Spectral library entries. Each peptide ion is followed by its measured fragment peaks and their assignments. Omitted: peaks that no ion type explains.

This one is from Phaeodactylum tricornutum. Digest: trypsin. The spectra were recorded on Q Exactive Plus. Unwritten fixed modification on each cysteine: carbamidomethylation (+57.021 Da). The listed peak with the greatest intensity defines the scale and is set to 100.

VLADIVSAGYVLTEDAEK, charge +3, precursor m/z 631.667
136.075	100	imm(Y)
147.112	8	y1
159.076	4	internal SA
185.129	4	internal LA
185.164	39	a2
187.143	3	internal LT-CO
193.097	10	internal GY-CO
201.123	5	internal DI-CO
213.159	22	b2
215.138	4	internal LT
221.091	5	internal GY
229.117	3	internal DI
231.096	4	internal TE
258.144	10	y2-H2O
276.155	8	y2
300.154	16	internal LAD
316.113	5	internal EDA
320.160	4	internal GYV
346.123	7	internal TED
347.192	14	y3
399.223	14	b4
413.239	4	internal LADI
417.160	5	internal TEDA
462.219	14	y4
484.311	5	a5
512.309	9	b5
591.259	16	y5
692.307	48	y6
787.377	5	y7-H2O
805.392	46	y7
826.467	6	b9
904.459	15	y8
1067.521	3	y9
1124.550	6	y10
1282.614	5	y12
How sure: 0.99

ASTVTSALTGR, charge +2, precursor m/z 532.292
74.061	20	imm(T)
86.097	100	imm(L/I)
131.081	12	a2
141.065	5	b2-H2O
158.092	6	y1-NH3
159.076	10	b2
175.119	19	y1
215.114	4	y2-NH3
232.139	7	y2
242.113	23	b3-H2O
260.123	5	b3
333.188	6	y3
341.181	5	b4-H2O
444.252	8	y9-H2O^2
446.272	7	y4
517.311	9	y5
604.340	19	y6
705.387	47	y7
804.459	9	y8
905.510	4	y9
How sure: 0.99

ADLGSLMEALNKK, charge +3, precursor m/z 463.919
102.055	32	imm(E)
104.053	37	imm(M)
129.102	93	y1-H2O
130.086	21	y1-NH3
147.112	35	y1
159.076	74	a2
187.071	83	b2
240.133	72	internal LGS-H2O
257.197	8	y2-H2O
258.144	52	internal LGS
275.207	34	y2
286.138	14	internal DLG
332.126	22	internal MEA
372.225	18	y3-NH3
389.249	49	y3
417.229	26	y7^2
473.772	8	y8^2
502.335	28	y4
545.797	23	y10^2
573.370	60	y5
684.399	22	y6-H2O
702.415	87	y6
816.419	8	y7-NH3
833.453	100	y7
946.539	16	y8
1033.559	8	y9
1090.584	20	y10
How sure: 0.99

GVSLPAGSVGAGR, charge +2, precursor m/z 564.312
86.097	34	imm(L/I)
112.087	1	imm(R-NH3)
129.102	25	a2
141.102	7	internal PA-CO
157.096	23	b2
169.096	8	internal PA
173.128	9	internal SL-CO
175.118	6	y1
183.113	2	internal SL-H2O
201.123	2	internal SL
226.118	38	b3-H2O
228.134	2	internal VGA
232.139	1	y2
244.128	34	b3
313.149	3	internal PAGS
339.201	7	b4-H2O
360.197	6	y4
377.204	1	y9-H2O^2
386.207	26	y9^2
412.218	1	internal PAGSV
442.748	2	y10^2
459.266	2	y5
546.297	3	y6
603.318	17	y7
674.354	14	y8
753.395	4	y9-H2O
754.382	4	y9-NH3
771.407	100	y9
884.493	2	y10
971.522	6	y11
How sure: 0.99